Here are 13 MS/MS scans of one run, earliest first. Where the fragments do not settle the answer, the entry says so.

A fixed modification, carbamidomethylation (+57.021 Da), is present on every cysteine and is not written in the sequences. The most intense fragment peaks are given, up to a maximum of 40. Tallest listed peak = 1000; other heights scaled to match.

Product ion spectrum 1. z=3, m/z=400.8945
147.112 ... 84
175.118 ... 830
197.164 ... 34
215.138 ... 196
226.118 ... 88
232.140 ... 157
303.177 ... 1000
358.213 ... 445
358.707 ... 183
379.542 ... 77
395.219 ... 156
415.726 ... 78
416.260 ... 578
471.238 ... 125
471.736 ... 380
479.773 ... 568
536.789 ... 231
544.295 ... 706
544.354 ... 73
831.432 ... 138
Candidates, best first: {"KIQDGDKLAGR": "99%"}
PTMs: none; Elemental formula: C50H89N17O17; Calculated monoisotopic mass: 1199.6622 Da; Cleavages seen: 8 of 10; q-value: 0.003
Fragment annotation: 175.12 y1+, 232.14 y2+, 303.18 y3+, 358.71 y7++, 395.22 p-NH3+++, 416.26 y4+, 471.24 y9-H2O++, 471.74 y9-NH3++, 536.79 y10++, 544.35 y5+, 831.43 y8+

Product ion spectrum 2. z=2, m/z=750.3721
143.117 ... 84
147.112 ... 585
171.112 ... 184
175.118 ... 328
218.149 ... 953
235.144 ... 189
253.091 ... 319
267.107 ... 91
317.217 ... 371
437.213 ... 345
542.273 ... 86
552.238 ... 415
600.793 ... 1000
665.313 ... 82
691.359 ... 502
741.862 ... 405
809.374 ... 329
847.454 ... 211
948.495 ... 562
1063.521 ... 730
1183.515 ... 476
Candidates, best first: {"GLEHDTGVSATDVAK": "99%"}
PTMs: none; Elemental formula: C62H102N18O25; Calculated monoisotopic mass: 1498.7264 Da; Cleavages seen: 9 of 14; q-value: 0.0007
Fragment annotation: 143.12 a2+, 147.11 y1+, 171.11 b2+, 218.15 y2+, 253.09 int. HD, 267.11 int. EH, 317.22 y3+, 437.21 b4+, 552.24 b5+, 600.79 y12++, 665.31 y13++, 691.36 y7+, 809.37 b8+, 847.45 y9+, 948.50 y10+, 1063.52 y11+, 1183.52 b12+

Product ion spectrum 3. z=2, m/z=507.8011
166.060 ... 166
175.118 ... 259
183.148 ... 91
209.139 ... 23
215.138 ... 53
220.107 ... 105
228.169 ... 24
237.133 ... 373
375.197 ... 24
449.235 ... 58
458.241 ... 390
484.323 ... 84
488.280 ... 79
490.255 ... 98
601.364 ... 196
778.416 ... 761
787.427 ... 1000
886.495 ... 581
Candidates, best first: {"KVGELIAER": "99%"}
PTMs: none; Elemental formula: C44H79N13O14; Calculated monoisotopic mass: 1013.5869 Da; Cleavages seen: 6 of 8; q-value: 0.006
Fragment annotation: 175.12 y1+, 228.17 b2+, 375.20 y3+, 488.28 y4+, 601.36 y5+, 787.43 y7+, 886.50 y8+

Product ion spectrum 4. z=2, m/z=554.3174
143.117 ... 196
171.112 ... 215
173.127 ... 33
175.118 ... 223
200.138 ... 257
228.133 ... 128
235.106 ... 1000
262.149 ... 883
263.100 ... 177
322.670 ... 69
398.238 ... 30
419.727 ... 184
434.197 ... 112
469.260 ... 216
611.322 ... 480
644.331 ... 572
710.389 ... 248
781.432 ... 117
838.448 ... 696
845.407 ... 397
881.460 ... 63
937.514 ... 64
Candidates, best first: {"GLVGAVGHIER": "99%"}
PTMs: none; Elemental formula: C48H82N16O14; Calculated monoisotopic mass: 1106.6196 Da; Cleavages seen: 6 of 10; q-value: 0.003
Fragment annotation: 143.12 a2+, 171.11 b2+, 175.12 y1+, 228.13 int. VGA, 398.24 b5+, 419.73 y8++, 469.26 y9++, 611.32 y5+, 710.39 y6+, 781.43 y7+, 838.45 y8+, 937.51 y9+

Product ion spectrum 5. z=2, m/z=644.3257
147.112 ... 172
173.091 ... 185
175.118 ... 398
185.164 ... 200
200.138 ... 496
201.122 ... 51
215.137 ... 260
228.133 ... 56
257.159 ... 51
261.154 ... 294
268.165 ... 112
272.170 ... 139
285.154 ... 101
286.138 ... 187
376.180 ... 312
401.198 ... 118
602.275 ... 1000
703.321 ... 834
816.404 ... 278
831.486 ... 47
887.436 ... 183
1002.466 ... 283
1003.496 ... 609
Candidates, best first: {"ATLDAITPEDGGK": "99%"}
PTMs: none; Elemental formula: C54H90N14O22; Calculated monoisotopic mass: 1286.6354 Da; Cleavages seen: 9 of 12; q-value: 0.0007
Fragment annotation: 147.11 y1+, 173.09 b2+, 215.14 int. TL, 261.15 y3+, 268.17 b3-H2O+, 376.18 y4+, 401.20 b4+, 602.28 y6+, 703.32 y7+, 816.40 y8+, 887.44 y9+, 1002.47 y10+

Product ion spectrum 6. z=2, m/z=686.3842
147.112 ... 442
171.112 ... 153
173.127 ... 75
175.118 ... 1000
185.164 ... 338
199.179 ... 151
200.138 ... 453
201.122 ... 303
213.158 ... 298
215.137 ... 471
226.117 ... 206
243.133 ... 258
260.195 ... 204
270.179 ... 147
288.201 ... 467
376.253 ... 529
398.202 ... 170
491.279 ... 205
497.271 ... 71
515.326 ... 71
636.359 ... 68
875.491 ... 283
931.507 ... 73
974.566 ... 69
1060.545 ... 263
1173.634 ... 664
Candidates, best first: {"TPQAVWVVDTKK": "90%"}
PTMs: none; Elemental formula: C63H102N16O18; Calculated monoisotopic mass: 1370.7558 Da; Cleavages seen: 5 of 11; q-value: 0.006
Fragment annotation: 147.11 y1+, 171.11 a2+, 376.25 y3+, 398.20 b4+, 491.28 y4+, 497.27 b5+, 875.49 y7+, 974.57 y8+

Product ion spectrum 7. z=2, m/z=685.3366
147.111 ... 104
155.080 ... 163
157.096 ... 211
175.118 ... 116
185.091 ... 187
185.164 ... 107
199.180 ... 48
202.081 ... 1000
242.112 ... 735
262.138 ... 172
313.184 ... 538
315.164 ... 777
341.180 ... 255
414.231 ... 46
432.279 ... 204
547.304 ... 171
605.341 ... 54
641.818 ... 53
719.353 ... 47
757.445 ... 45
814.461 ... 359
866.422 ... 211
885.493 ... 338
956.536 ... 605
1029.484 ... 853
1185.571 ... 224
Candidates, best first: {"SPGVYFDQTIDK": "99%"}
PTMs: none; Elemental formula: C62H92N14O21; Calculated monoisotopic mass: 1368.6561 Da; Cleavages seen: 8 of 11; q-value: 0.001
Fragment annotation: 147.11 y1+, 155.08 int. PG, 157.10 a2+, 185.09 b2+, 242.11 b3+, 262.14 y2+, 313.18 a4+, 341.18 b4+, 641.82 y11++, 719.35 y6+, 866.42 y7+, 1029.48 y8+, 1185.57 y10+
Likely co-fragmented peptide: SNLVAAGPIDTIAK/2 at m/z 685.39, with 202.08 b2+, 315.16 b3+, 414.23 b4+, 432.28 y4+, 547.30 y5+, 757.45 y7+, 814.46 y8+, 885.49 y9+, 956.54 y10+

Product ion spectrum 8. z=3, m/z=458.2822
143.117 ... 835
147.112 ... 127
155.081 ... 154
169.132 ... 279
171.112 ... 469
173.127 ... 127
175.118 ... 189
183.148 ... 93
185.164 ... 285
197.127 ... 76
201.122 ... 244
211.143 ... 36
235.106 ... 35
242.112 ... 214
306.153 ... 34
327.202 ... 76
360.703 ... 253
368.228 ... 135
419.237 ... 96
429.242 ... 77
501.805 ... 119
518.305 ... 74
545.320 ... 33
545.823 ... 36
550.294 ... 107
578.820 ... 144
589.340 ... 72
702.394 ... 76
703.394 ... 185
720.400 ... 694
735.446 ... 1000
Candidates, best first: {"AVLSGPLPAHIVAK": "90%"}
PTMs: none; Elemental formula: C64H109N17O16; Calculated monoisotopic mass: 1371.8238 Da; Cleavages seen: 5 of 13; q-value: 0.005
Fragment annotation: 143.12 a2+, 147.11 y1+, 155.08 int. GP, 171.11 b2+, 183.15 int. PL-CO, 201.12 y2-NH3+, 211.14 int. PL, 242.11 int. SGP, 306.15 int. PAH, 368.23 y7++, 419.24 int. LPAH, 501.81 y10++, 518.31 int. PAHIV, 545.32 y11++, 545.82 y11++ isotope, 589.34 int. PAHIVA

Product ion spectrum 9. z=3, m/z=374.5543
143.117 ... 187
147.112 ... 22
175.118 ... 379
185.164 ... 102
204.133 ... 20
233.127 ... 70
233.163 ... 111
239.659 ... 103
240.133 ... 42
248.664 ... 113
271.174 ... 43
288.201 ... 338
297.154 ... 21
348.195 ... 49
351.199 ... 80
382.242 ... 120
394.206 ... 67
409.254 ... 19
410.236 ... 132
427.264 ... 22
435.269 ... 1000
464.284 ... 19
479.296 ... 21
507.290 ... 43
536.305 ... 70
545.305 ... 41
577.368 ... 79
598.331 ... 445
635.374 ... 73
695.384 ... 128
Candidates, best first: {"QKGLPYFLR": "99%"}
PTMs: none; Elemental formula: C54H84N14O12; Calculated monoisotopic mass: 1120.6393 Da; Cleavages seen: 5 of 8; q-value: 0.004
Fragment annotation: 175.12 y1+, 240.13 b2-NH3+, 271.17 y2-NH3+, 288.20 y2+, 297.15 b3-NH3+, 348.20 y5++, 409.25 b4-H2O+, 410.24 b4-NH3+, 427.26 b4+, 435.27 y3+, 507.29 b5-NH3+, 598.33 y4+, 695.38 y5+

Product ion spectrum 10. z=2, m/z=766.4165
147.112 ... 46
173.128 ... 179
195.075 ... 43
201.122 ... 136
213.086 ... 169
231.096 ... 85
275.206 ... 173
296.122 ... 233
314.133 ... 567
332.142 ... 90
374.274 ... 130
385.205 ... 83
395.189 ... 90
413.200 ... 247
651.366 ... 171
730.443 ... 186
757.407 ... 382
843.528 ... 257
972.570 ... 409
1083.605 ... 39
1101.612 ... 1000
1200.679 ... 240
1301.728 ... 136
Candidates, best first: {"ETTVEEINEIVKK": "99%"}
PTMs: none; Elemental formula: C66H114N16O25; Calculated monoisotopic mass: 1530.8141 Da; Cleavages seen: 9 of 12; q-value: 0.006
Fragment annotation: 147.11 y1+, 173.13 int. TV-CO, 201.12 int. TV, 213.09 b2-H2O+, 231.10 b2+, 275.21 y2+, 314.13 b3-H2O+, 332.14 b3+, 374.27 y3+, 413.20 b4-H2O+, 651.37 y11++, 730.44 y6+, 757.41 p-H2O++, 843.53 y7+, 972.57 y8+, 1083.61 y9-H2O+, 1101.61 y9+, 1200.68 y10+, 1301.73 y11+

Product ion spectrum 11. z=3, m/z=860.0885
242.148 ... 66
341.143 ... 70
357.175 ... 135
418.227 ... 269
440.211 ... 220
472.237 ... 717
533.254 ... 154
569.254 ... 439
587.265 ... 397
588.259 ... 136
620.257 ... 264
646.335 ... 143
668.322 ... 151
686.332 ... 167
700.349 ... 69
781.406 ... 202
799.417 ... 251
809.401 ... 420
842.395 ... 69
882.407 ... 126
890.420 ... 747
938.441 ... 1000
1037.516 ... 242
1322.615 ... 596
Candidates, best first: {"ITEDGALVPSSSVGNNVEYLDAAEK": "90%"}
PTMs: none; Elemental formula: C110H176N28O43; Calculated monoisotopic mass: 2577.2446 Da; Cleavages seen: 10 of 24; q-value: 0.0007
Fragment annotation: 242.15 int. GAL, 357.18 int. DGAL, 418.23 y4+, 533.25 y5+, 569.25 b6-H2O+, 587.27 b6+, 646.34 y6+, 700.35 b7+, 781.41 b8-H2O+, 799.42 b8+, 809.40 y7+, 890.42 y17++, 938.44 y8+, 1037.52 y9+, 1322.62 y12+

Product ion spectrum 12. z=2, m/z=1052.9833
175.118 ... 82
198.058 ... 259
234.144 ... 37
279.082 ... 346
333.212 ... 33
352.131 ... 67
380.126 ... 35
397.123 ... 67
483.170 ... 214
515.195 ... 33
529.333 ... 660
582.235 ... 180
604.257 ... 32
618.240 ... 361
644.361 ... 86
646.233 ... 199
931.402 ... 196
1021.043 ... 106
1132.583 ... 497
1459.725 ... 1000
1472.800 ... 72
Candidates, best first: {"M[+15.9949]MFGYPTEPYEVDPVVSK": "55%", "MM[+15.9949]FGYPTEPYEVDPVVSK": "35%"}
Fragment annotation (first sequence): 234.14 y2+, 279.08 b2+, 333.21 y3+, 483.17 b4+, 529.33 y5+, 582.24 b5-CH4SO+, 604.26 int. PYEVD, 618.24 a5+, 644.36 y6+, 646.23 b5+, 1132.58 y10+, 1459.73 y13+

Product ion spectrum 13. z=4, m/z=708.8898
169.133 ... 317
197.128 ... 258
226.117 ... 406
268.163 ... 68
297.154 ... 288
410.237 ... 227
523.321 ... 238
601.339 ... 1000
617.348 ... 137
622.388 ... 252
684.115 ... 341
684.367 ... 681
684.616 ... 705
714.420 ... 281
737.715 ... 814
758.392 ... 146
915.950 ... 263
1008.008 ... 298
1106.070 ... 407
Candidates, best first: {"VPQALLPVAIEADTRGDEDKLGGALQR": "90%"}
PTMs: none; Elemental formula: C122H206N36O41; Calculated monoisotopic mass: 2831.5141 Da; Cleavages seen: 8 of 26; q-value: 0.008
Fragment annotation: 169.13 a2+, 197.13 b2+, 226.12 int. PQ, 268.16 int. PVA, 297.15 int. PQA, 410.24 int. PQAL, 523.32 int. PQALL, 601.34 y6+, 622.39 b6+, 684.12 y26++++, 684.37 y26++++ isotope, 684.62 y26++++ 2nd isotope, 714.42 y7+, 737.72 y21+++, 758.39 y14++, 915.95 y17++, 1008.01 y19++, 1106.07 y21++

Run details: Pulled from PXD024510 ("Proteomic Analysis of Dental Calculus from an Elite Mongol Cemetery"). Sample conditions: organism: Homo sapiens; material: dental calculus (archaeological); extract: SP3 protein extraction, trypsin digest. The proteins had been digested by trypsin. Mass spectrometer used: Q Exactive.